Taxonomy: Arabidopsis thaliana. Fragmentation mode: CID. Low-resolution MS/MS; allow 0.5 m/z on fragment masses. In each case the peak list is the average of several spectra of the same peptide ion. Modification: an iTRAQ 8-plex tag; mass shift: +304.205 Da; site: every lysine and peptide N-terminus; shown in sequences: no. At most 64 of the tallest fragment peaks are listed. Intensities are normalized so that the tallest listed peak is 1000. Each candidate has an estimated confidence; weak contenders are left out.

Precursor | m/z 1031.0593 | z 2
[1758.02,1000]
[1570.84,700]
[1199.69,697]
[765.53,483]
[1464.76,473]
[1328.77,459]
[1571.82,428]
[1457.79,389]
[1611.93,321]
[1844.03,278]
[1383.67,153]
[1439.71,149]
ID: WLEEGFTESVQK (prob. 99%)
Mods: only the fixed ones | Chemical formula: C80[13C]14H145N21[15N]2O28 | Share of listed intensity explained: 71% | Cleavages seen: 6 of 11 | Protein match: Malate dehydrogenase [NADP], chloroplastic (At5g58330, Q8H1E2) | Residues: 309-320 | Protein's organism: Arabidopsis thaliana
Fragment matches: 765.53 y4, 1199.69 y8, 1328.77 y9 +E, 1457.79 y10 +E, 1570.84 y11 +L, 1383.67 b9, 1439.71 y10-H2O, 1464.76 b10-H2O, 1571.82 y11 13C